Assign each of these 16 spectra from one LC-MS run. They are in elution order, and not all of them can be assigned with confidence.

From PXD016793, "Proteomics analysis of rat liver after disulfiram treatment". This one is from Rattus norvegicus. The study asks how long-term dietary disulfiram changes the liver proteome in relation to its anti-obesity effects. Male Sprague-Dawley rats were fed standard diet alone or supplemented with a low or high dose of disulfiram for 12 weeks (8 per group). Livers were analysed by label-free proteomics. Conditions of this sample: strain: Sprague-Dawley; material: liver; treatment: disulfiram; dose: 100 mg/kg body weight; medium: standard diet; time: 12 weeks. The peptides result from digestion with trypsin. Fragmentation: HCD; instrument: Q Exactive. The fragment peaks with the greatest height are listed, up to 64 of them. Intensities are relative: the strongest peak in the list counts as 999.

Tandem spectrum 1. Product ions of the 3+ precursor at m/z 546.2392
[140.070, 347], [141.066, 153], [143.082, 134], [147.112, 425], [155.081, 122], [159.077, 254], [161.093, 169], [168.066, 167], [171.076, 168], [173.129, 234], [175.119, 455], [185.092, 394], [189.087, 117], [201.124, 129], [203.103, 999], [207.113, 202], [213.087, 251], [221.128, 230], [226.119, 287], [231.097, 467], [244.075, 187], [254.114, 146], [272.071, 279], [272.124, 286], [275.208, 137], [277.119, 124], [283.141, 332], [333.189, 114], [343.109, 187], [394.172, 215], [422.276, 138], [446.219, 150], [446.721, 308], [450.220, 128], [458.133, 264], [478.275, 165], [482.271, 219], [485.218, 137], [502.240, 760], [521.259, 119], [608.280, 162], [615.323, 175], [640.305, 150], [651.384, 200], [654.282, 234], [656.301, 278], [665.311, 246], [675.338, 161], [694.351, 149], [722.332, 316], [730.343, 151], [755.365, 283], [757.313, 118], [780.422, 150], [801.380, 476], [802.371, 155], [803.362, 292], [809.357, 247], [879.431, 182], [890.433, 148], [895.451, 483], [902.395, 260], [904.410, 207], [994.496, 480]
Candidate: GTSFEAAAASGGSASSEK and a sodium ion in place of a proton (+21.982 Da), position not fixed by the fragments
Confidence in the match: about even
Measured neutral mass: 1635.696 Da
Peaks accounted for: 147.112 = y1, 722.332 = y8, 159.077 = b2, 809.357 = y9, 665.311 = y7, 141.066 = b2-H2O, 450.220 = y4, 521.259 = y5, 757.313 = b8

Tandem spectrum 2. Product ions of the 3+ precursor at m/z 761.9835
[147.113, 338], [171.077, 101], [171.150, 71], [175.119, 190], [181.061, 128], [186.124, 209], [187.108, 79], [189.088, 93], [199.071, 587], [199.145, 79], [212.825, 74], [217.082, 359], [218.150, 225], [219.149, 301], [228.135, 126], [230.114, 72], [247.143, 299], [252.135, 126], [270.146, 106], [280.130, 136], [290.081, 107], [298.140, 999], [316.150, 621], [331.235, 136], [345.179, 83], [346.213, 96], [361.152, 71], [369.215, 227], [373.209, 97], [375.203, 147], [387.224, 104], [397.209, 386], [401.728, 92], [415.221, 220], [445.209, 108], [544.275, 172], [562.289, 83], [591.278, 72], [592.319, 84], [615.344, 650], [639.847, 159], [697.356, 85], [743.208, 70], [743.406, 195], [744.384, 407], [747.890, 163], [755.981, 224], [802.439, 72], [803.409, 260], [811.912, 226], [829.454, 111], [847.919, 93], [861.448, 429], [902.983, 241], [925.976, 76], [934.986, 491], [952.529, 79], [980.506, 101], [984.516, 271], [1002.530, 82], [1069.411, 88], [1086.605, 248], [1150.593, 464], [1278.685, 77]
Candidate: no peptide assigned
Measured neutral mass: 2282.929 Da

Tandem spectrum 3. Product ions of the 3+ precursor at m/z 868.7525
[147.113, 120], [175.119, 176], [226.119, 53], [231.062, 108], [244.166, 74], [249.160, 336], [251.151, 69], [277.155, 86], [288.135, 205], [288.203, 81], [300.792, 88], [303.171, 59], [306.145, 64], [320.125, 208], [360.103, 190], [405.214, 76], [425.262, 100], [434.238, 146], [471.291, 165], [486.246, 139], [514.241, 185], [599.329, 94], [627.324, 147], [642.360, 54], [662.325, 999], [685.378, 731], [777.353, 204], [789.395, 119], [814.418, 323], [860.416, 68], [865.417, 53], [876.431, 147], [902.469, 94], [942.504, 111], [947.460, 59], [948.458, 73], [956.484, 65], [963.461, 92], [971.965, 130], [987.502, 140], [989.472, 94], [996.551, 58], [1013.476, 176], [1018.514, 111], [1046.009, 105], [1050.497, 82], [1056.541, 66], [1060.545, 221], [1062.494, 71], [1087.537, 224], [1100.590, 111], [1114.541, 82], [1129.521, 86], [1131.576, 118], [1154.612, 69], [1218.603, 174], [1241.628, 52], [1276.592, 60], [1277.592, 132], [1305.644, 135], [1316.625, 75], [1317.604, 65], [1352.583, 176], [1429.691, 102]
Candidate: GTFAHLSELHC(+57.02)D(-18.01)KLHVDPENFR
Confidence in the match: less likely
Measured neutral mass: 2603.236 Da
Peaks accounted for: 662.325 = y5, 288.135 = b3-H2O, 777.353 = y6, 514.241 = b5, 1013.476 = y8, 175.119 = y1, 876.431 = y7, 627.324 = b6, 486.246 = a5, 971.965 = b17++, 1046.009 = y17++, 599.329 = a6, 989.472 = y16++, 963.461 = b17-NH3++, 1114.541 = y18++, 956.484 = b9, 306.145 = b3

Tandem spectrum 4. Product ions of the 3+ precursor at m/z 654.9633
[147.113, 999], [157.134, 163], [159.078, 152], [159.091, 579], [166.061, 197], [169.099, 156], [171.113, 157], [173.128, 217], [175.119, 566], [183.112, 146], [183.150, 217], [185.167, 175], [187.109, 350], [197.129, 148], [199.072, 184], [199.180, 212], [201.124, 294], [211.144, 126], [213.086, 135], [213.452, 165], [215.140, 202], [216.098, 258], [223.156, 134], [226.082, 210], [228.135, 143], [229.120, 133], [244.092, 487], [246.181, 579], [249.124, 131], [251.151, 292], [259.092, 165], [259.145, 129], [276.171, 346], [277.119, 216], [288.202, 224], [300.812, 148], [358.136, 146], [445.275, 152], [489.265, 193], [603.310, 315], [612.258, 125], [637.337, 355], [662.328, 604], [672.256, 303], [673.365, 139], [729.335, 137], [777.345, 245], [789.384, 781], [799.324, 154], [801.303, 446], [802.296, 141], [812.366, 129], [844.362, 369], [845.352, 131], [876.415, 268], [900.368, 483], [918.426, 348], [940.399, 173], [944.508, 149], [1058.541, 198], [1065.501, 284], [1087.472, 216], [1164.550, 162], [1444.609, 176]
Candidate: FKNEEEVFEWNNEVK with a sodium ion in place of a proton (+21.982 Da) (unlocalised)
Confidence in the match: highly likely
Measured neutral mass: 1961.868 Da
Peaks accounted for: 147.113 = y1, 789.384 = y6, 159.091 = immonium W, 246.181 = y2, 900.368 = b14-NH3++, 844.362 = y13++, 276.171 = b2, 603.310 = y5, 876.415 = b7, 777.345 = b6, 1087.472 = y8, 489.265 = y4, 1444.609 = y11, 940.399 = y7, 358.136 = int. NNE, 259.145 = b2-NH3

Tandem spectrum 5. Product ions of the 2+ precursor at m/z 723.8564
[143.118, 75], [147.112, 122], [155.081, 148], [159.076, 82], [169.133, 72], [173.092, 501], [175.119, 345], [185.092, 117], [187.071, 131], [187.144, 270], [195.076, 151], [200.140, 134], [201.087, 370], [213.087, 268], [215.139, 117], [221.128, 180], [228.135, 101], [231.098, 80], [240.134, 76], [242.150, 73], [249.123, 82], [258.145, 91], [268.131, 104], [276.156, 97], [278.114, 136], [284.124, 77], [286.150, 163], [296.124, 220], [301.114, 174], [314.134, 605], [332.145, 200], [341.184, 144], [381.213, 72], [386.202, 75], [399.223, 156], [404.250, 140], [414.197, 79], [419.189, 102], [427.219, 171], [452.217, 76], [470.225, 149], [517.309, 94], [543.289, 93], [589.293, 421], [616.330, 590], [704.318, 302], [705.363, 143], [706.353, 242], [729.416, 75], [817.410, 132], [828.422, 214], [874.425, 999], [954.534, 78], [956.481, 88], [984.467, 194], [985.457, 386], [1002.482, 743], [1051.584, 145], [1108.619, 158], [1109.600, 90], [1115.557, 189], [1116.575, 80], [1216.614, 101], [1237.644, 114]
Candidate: ETTIQGLDGLS(+27.99)ER
Confidence in the match: highly likely
Molecular formula: C59H99N17O25 | Bond coverage: 9 of 12 | Measured neutral mass: 1445.698 Da | Order not fixed by the main ion series: E1-T2, G9-L10, S11-E12
Peaks accounted for: 874.425 = y8, 1002.482 = y9, 314.134 = b3-H2O, 589.293 = y5, 985.457 = y9-NH3, 175.119 = y1, 704.318 = y6, 187.144 = int. TI-CO, 213.087 = b2-H2O, 332.145 = b3, 984.467 = y9-H2O, 1115.557 = y10, 427.219 = b4-H2O, 286.150 = y2-H2O, 399.223 = int. LDGL, 817.410 = y7, 215.139 = int. TI, 419.189 = y3, 1216.614 = y11, 231.098 = b2, 414.197 = int. QGLD, 242.150 = int. IQ

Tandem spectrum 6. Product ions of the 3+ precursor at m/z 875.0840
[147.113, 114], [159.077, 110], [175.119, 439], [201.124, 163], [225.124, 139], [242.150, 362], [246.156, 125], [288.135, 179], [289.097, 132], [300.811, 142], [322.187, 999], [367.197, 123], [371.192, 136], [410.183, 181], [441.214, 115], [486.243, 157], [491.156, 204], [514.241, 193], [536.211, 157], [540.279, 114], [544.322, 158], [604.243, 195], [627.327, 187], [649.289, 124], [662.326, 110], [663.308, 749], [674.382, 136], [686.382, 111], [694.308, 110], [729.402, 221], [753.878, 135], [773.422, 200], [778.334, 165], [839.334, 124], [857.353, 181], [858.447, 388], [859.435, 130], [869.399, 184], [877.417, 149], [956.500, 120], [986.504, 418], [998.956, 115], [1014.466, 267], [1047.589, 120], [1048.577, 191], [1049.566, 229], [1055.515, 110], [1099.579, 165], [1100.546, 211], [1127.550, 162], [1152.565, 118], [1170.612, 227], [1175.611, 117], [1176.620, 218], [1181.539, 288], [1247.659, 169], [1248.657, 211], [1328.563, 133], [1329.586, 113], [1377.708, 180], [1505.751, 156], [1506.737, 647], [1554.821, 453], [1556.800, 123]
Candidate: GTFAHLSELHC(+57.02)DKLHVDPEN(+0.98)FR
Confidence in the match: almost certain
Molecular formula: C115H171N33O36S | Bond coverage: 11 of 21 | Measured neutral mass: 2622.230 Da | Order not fixed by the main ion series: G1-T2, F3-H5, S7-L9, H10-K13, P18-N20
Peaks accounted for: 322.187 = y2, 663.308 = y5, 175.119 = y1, 1014.466 = y8, 514.241 = b5, 627.327 = b6, 869.399 = precursor-NH3+++, 288.135 = b3-H2O, 778.334 = y6, 1127.550 = y9, 486.243 = a5, 877.417 = y7, 956.500 = b9, 998.956 = y16++, 159.077 = b2, 1055.515 = y17++

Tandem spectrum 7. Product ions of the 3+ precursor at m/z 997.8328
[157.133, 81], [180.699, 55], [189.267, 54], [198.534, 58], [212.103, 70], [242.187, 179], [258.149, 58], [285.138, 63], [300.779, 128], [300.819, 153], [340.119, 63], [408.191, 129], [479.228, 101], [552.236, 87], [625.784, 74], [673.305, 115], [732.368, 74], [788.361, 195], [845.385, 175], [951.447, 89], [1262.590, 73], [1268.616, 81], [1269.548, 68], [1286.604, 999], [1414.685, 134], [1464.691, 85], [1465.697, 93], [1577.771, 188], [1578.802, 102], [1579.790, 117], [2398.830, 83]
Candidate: ALN(+0.98)DHHVYLEGTLLKPNMVTAGHAC(+57.02)TK
Confidence in the match: more likely than not
Measured neutral mass: 2990.477 Da
Peaks accounted for: 1286.604 = y12, 788.361 = b7, 1577.771 = b14, 845.385 = y8, 1414.685 = y13, 408.191 = y3, 673.305 = y6, 479.228 = y4, 1465.697 = b13 13C, 951.447 = b8, 552.236 = b5, 1464.691 = b13, 157.133 = a2, 625.784 = b11++, 212.103 = int. PN, 1269.548 = y12-NH3

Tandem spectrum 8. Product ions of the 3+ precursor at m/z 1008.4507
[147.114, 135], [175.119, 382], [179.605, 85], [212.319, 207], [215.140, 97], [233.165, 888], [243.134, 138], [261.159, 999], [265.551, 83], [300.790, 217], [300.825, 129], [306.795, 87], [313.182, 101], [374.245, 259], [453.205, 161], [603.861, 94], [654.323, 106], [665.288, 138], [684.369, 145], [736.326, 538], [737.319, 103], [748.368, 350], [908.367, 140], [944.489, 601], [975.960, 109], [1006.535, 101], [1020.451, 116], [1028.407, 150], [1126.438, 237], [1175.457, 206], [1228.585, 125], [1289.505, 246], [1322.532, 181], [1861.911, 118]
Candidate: LFLEYTDTSYEDKKYSMGDAPDYDR isolated at M+1
Confidence in the match: highly likely
Molecular formula: C134H192N30O48S | Bond coverage: 10 of 24 | Measured neutral mass: 3022.330 Da (M+1 peak) | Order not fixed by the main ion series: L1-F2, E4-T8, S9-K14, S16-M17, G18-D19, P21-D22, Y23-D24
Peaks accounted for: 261.159 = b2, 233.165 = a2, 736.326 = y6, 175.119 = y1, 374.245 = b3, 1289.505 = y11, 1126.438 = y10, 453.205 = y3, 908.367 = y8, 243.134 = int. LE, 665.288 = y5, 1020.451 = y17++, 215.140 = int. LE-CO

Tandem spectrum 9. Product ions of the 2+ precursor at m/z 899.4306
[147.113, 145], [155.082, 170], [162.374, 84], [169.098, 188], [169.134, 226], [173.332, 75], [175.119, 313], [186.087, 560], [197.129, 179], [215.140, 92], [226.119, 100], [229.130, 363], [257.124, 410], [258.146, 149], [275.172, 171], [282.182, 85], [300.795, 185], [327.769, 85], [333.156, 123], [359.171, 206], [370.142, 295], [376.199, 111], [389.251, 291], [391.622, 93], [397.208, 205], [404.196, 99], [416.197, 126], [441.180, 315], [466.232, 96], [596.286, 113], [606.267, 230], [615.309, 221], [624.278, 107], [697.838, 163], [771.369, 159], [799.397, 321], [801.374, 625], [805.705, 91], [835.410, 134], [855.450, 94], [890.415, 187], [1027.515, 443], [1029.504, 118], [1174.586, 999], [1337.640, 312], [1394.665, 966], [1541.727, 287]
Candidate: GAGAFGYFEVTH(+57.02)DITR
Confidence in the match: more likely than not
Measured neutral mass: 1796.847 Da
Peaks accounted for: 1174.586 = y9, 1394.665 = y11, 186.087 = b3, 1027.515 = y8, 257.124 = b4, 229.130 = a4, 799.397 = y6, 175.119 = y1, 1337.640 = y10, 389.251 = y3, 1541.727 = y12, 606.267 = b7-H2O, 890.415 = precursor-H2O++, 197.129 = int. IT-H2O, 697.838 = y11++, 771.369 = y12++, 835.410 = y14++, 333.156 = int. GAFG, 596.286 = a7, 376.199 = a5, 624.278 = b7, 404.196 = b5, 215.140 = int. IT

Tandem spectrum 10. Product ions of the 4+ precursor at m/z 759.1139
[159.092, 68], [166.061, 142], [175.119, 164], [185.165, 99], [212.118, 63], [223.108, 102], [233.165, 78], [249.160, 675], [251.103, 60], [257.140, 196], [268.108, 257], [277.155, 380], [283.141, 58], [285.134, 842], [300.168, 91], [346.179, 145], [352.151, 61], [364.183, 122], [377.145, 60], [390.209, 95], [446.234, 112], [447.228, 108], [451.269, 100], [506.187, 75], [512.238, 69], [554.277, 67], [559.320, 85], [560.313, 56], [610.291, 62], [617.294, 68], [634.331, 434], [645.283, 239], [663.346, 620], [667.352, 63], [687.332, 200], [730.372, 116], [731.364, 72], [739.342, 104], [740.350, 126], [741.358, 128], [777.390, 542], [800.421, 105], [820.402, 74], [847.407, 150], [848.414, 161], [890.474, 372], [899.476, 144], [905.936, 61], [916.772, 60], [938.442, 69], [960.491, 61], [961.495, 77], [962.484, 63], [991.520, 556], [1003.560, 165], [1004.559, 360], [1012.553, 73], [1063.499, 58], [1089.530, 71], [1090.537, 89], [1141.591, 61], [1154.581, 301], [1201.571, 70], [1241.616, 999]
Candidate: FHPEHFLDAQGNFVKHEAFM(+15.99)PFSAGR isolated at M+1
Confidence in the match: highly likely
Molecular formula: C140H194N38O37S | Bond coverage: 6 of 25 | Measured neutral mass: 3032.426 Da (M+1 peak) | Order not fixed by the main ion series: F1-H2, P3-D8, A9-Q10, G11-M20, P21-F22, S23-G25
Peaks accounted for: 285.134 = b2, 634.331 = y6, 257.140 = a2, 175.119 = y1, 390.209 = y4, 1201.571 = y11-CH4SO, 512.238 = b8++, 905.936 = y16++, 916.772 = y24+++

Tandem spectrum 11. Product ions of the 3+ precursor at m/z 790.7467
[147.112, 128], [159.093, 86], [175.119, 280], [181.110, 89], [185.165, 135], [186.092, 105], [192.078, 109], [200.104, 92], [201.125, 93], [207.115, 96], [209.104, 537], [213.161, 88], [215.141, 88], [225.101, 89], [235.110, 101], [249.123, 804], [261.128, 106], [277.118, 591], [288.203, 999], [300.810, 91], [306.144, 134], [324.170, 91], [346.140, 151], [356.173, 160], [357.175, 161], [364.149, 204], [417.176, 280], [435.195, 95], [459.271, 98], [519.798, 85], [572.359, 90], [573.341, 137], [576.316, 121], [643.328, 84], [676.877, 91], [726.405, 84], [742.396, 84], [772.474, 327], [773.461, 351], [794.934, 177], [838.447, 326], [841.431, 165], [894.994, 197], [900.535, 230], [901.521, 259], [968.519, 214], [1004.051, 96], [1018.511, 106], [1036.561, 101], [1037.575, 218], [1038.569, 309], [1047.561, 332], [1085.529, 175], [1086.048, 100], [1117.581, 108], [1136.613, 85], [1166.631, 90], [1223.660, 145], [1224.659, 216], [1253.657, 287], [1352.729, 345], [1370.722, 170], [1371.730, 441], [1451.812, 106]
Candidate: FESAFLSHVVSQHQSLLGN(+0.98)IR
Confidence in the match: more likely than not
Lower-ranked matches: FESAFLSHVVSQHQ(+0.98)SLLGNIR, less likely
Measured neutral mass: 2369.218 Da
Peaks accounted for (top candidate): 288.203 = y2, 249.123 = a2, 277.118 = b2, 773.461 = y7, 1352.729 = y12, 1047.561 = y19++, 838.447 = y15++, 1038.569 = y9, 1253.657 = y11, 175.119 = y1, 417.176 = b4-H2O, 901.521 = y8, 968.519 = y17++, 364.149 = b3, 894.994 = y16++, 794.934 = y14++, 346.140 = b3-H2O, 573.341 = y5, 306.144 = int. SAF, 1117.581 = b10, 1018.511 = b9, 1451.812 = y13, 1004.051 = y18++, 435.195 = b4, 201.125 = int. LS, 324.170 = int. SHV, 676.877 = y12++, 1166.631 = y10, 225.101 = int. SH, 519.798 = y9++, 726.405 = y13++

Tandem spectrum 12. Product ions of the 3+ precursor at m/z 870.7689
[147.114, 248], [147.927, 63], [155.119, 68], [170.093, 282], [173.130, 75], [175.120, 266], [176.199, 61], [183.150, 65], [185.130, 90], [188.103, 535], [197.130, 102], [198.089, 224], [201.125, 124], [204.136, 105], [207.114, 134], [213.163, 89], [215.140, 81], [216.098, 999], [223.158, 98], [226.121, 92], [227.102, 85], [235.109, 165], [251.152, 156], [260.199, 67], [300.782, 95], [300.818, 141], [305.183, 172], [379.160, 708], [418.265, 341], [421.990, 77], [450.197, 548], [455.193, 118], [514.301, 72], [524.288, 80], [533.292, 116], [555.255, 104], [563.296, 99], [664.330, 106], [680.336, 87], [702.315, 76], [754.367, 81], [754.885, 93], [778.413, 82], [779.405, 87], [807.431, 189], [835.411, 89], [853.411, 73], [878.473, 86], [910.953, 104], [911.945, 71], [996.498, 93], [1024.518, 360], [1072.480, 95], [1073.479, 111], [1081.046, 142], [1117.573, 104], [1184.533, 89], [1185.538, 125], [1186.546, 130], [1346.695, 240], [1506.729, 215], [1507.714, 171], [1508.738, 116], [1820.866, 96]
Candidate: (+57.02)-SAYALGGLGSGIC(+57.02)PNKETLMDLGTK
Confidence in the match: more likely than not
Measured neutral mass: 2609.285 Da
Peaks accounted for: 216.098 = b2, 379.160 = b3, 450.197 = b4, 188.103 = a2, 1024.518 = y20++, 418.265 = y4, 147.114 = y1, 1346.695 = y12, 198.089 = b2-H2O, 1506.729 = y13, 305.183 = y3, 235.109 = int. AY, 1081.046 = y21++, 207.114 = int. AY-CO, 201.125 = y4-NH3++, 533.292 = y5, 664.330 = y6, 1117.573 = y10-H2O, 910.953 = y17++, 197.130 = int. TL-H2O, 1820.866 = y17, 185.130 = int. AL, 878.473 = y8, 215.140 = int. TL

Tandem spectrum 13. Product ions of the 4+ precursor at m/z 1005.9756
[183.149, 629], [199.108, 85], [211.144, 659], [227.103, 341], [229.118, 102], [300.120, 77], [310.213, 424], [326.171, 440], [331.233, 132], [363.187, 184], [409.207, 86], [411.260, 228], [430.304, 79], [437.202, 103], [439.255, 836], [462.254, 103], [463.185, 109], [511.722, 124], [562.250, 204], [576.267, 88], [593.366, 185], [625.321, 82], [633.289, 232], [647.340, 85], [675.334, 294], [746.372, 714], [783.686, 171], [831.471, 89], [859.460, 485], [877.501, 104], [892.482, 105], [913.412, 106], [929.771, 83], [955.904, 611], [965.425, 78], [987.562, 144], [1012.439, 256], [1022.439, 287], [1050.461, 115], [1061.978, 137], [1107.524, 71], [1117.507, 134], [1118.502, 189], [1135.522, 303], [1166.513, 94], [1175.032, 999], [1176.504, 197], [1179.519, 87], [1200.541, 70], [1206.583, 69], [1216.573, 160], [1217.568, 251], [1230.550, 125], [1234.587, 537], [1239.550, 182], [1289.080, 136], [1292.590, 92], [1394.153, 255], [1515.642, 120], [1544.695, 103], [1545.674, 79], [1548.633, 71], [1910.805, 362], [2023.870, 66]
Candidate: YASIC(+57.02)QQNGLVPIVEPEVLPD(-18.01)GDHDLEHC(+57.02)QYVSEK
Confidence in the match: less likely
Lower-ranked matches: YASIC(+57.02)QQNGLVPIVEPEVLPDGD(-18.01)HDLEHC(+57.02)QYVSEK, less likely; YASIC(+57.02)QQNGLVPIVEPEVLPDGDHD(-18.01)LEHC(+57.02)QYVSEK, less likely
Measured neutral mass: 4019.873 Da
Peaks accounted for (top candidate): 1175.032 = y20++, 439.255 = int. PIVE, 211.144 = int. PI, 183.149 = int. PI-CO, 955.904 = y16++, 1234.587 = b11, 326.171 = int. VEP, 310.213 = int. LVP, 1910.805 = y16, 227.103 = int. EP, 1135.522 = b10, 1022.439 = b9, 1012.439 = y17++, 1394.153 = y24++, 1217.568 = b11-NH3, 1118.502 = b10-NH3, 363.187 = y3, 1239.550 = y21++, 783.686 = y20+++, 1216.573 = b11-H2O, 1061.978 = y18++, 1289.080 = y22++, 1117.507 = b10-H2O, 1230.550 = y21-H2O++, 1050.461 = y8, 913.412 = y7, 462.254 = y4, 1544.695 = y12, 229.118 = int. VE, 1166.513 = y20-NH3++, 1292.590 = y10, 1179.519 = y9, 199.108 = int. EP-CO, 929.771 = y24+++, 625.321 = y5, 965.425 = b8, 1107.524 = a10, 2023.870 = y17

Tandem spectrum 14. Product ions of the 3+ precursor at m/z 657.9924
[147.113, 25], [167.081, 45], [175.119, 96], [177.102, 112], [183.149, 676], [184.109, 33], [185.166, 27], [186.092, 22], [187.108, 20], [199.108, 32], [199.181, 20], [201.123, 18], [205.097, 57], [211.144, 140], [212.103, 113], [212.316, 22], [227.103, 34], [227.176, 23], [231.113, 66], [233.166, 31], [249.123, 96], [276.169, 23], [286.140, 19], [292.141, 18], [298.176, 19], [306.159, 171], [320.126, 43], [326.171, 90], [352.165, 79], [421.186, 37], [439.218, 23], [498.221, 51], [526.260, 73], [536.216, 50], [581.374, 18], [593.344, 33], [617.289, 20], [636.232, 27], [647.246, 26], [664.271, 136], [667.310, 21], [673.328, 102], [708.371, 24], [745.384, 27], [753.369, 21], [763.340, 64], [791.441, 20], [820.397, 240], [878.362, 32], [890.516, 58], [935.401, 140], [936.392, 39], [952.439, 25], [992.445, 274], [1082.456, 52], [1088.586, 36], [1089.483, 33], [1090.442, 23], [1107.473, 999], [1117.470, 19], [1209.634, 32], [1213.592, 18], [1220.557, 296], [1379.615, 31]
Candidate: GFFIKPTVFGN(+0.98)VQDDMR
Confidence in the match: almost certain
Molecular formula: C90H134N22O26S | Bond coverage: 12 of 16 | Measured neutral mass: 1970.955 Da | Order not fixed by the main ion series: G1-F2, I4-K5, P6-T7, F9-G10
Peaks accounted for: 306.159 = y2, 664.271 = y5, 177.102 = a2, 175.119 = y1, 352.165 = b3, 763.340 = y6, 890.516 = b8, 205.097 = b2, 1082.456 = y9, 536.216 = y4, 320.126 = int. FGN(+0.98), 421.186 = y3, 593.344 = b5, 1209.634 = b11, 878.362 = y7, 1379.615 = y12, 647.246 = y5-NH3, 791.441 = b7, 617.289 = int. PTVFGN(+0.98), 298.176 = int. PTV

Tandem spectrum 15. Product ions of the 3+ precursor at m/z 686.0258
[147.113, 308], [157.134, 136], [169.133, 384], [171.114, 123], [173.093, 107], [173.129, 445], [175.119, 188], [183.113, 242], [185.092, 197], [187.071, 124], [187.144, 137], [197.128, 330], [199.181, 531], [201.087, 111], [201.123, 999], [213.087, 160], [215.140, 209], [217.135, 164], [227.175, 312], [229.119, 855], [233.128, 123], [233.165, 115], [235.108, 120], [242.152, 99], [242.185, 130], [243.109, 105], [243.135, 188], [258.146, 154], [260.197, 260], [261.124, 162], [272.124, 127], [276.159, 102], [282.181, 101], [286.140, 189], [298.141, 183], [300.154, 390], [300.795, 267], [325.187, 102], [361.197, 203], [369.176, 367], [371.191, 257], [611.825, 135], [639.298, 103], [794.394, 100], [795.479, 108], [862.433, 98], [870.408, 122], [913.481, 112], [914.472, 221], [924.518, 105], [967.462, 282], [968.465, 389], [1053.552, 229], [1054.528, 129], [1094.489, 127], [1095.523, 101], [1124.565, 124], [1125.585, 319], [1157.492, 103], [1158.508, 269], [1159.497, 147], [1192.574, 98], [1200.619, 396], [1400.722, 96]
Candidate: VEAAVGESLFQ(+0.98)EAHEVVLK
Confidence in the match: almost certain
Molecular formula: C92H146N22O31 | Bond coverage: 10 of 18 | Measured neutral mass: 2055.056 Da | Order not fixed by the main ion series: V1-E2, V5-E7, S8-L9, A13-V17
Peaks accounted for: 201.123 = a2, 229.119 = b2, 1200.619 = y10, 300.154 = b3, 147.113 = y1, 260.197 = y2, 371.191 = b4, 1053.552 = y9, 914.472 = y17++, 286.140 = int. VGE, 242.185 = y2-H2O, 272.124 = int. EAA, 795.479 = y7, 924.518 = y8, 1400.722 = y12

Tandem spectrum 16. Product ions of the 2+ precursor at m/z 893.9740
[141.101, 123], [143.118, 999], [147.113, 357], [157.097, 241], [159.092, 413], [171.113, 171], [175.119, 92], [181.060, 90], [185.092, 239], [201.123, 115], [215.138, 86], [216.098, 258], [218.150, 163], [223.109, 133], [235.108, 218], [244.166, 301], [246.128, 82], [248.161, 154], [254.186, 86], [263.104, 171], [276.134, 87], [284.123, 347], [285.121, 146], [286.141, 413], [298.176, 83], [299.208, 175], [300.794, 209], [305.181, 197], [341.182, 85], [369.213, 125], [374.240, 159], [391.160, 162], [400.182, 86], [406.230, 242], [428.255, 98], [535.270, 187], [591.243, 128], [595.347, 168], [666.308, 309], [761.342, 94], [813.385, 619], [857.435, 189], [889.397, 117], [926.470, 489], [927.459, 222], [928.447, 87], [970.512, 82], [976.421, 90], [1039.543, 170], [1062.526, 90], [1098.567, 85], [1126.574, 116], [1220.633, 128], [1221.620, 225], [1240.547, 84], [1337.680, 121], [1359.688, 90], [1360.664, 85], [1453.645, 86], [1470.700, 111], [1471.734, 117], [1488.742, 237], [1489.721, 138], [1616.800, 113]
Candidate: (+57.02)-IKENFQIFDFSLTK
Confidence in the match: more likely than not
Lower-ranked matches: IK(+57.02)ENFQIFDFSLTK, less likely
Measured neutral mass: 1785.933 Da
Peaks accounted for (top candidate): 143.118 = a1, 147.113 = y1, 1488.742 = y12, 857.435 = y7, 299.208 = b2, 171.113 = b1, 595.347 = y5, 391.160 = int. ENF, 248.161 = y2, 1471.734 = y12-NH3, 1616.800 = y13, 1470.700 = y12-H2O, 428.255 = b3, 1359.688 = y11, 1098.567 = y9, 970.512 = y8